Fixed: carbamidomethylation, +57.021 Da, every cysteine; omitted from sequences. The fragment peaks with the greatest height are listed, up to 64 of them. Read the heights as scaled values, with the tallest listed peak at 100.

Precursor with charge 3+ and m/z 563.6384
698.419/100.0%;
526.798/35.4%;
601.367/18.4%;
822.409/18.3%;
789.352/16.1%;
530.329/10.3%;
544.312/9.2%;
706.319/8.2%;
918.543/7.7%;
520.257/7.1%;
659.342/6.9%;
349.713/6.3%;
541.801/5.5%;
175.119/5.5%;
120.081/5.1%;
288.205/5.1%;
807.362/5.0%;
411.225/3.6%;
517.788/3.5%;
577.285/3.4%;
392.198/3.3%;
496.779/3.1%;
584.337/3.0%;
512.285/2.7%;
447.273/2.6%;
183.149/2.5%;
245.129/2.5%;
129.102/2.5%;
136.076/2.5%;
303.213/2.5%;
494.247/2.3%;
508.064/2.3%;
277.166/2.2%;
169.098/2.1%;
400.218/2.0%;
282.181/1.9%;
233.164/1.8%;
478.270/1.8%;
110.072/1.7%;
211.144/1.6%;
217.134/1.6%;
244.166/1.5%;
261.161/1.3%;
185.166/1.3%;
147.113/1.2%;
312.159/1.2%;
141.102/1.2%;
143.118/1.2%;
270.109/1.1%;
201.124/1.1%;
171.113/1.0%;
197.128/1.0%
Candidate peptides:
1. PFFQGETALPALELR, 99%
Formula: C79H121N19O22
Theoretical neutral mass: 1687.8934 Da
Precursor mass error: +0.0 ppm
Explained intensity: 62%
Bonds covered: 10 of 14
Protein: glucose-1-phosphate adenylyltransferase (PPAR00522_LOCUS6179, A0A6U0V060)
Residues: 400-414
Observed mass: 1687.893 Da
Annotated peaks:
ion	m/z
imm(F)	120.08
int. PA-CO	141.10
int. PA	169.10
y1	175.12
int. LP-CO	183.15
int. LP	211.14
a2	217.13
b2	245.13
int. ALP	282.18
y2	288.21
y6^2	349.71
b3	392.20
y3-NH3	400.22
int. PALE	411.23
b4	520.26
y4	530.33
y5-NH3	584.34
y5	601.37
y6	698.42
b6	706.32
b7-H2O	789.35
b7	807.36

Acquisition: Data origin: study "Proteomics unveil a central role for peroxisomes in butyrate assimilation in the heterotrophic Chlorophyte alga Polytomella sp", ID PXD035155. This sample is of Polytomella sp. SAG 198.80 origin. The sample: strain: SAG 198.80; material: cells; medium: HBP medium with butyrate (1 gC/L); time: exponential growth phase. Protease for the digest: trypsin. Mass spectrometer: Q Exactive HF.